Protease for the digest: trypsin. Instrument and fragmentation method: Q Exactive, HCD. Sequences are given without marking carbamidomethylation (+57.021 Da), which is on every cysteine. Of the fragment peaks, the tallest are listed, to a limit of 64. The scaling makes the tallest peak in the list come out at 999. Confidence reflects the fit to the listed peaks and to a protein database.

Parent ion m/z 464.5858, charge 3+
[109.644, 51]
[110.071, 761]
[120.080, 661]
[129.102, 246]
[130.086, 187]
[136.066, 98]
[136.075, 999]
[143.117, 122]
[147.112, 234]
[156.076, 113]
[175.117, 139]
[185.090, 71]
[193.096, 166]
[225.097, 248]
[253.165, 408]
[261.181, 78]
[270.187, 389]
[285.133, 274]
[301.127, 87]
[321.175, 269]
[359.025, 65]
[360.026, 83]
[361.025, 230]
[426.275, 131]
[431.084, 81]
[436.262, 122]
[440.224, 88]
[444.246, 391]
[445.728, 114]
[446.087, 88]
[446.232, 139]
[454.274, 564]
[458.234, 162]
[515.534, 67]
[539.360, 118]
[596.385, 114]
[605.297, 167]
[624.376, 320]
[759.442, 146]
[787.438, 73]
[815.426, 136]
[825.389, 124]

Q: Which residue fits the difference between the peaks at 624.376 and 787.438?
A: Taking the difference yields 163.062, in agreement with tyrosine (Y), residue mass 163.063.

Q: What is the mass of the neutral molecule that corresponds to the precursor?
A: That works out to 1390.736 Da: (m/z − 1.00728) × 3.

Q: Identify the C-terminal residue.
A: Residue: lysine (K).

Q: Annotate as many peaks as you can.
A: 147.112 [y1 +K], 321.175 [y3 +SS], 458.234 [y4 +H], 605.297 [y5 +F], 825.389 [y7 +GY], 270.187 [b2 +IR], 454.274 [b4 +PS], 624.376 [b6 +IG], 787.438 [b7 +Y], 129.102 [y1-H2O], 130.086 [y1-NH3], 440.224 [y4-H2O], 253.165 [b2-NH3], 175.117 [b3-H2O++], 436.262 [b4-H2O], 426.275 [a4], 596.385 [a6], 759.442 [a7], 185.090 [int. PS], 225.097 [int. HS], 285.133 [int. FH], 110.071 [Imm-H], 120.080 [Imm-F], 136.075 [Imm-Y]

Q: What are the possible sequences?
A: {"IRPSIGYFHSSK": "99%"}

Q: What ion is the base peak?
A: At m/z 136.075 the ion is Imm-Y, which denotes the immonium ion of tyrosine.

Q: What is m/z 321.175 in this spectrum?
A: Assignment for m/z 321.175: y3, i.e. the last 3 residues (SSK), charge 1+.

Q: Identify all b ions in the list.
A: b2, b4, b6 and b7.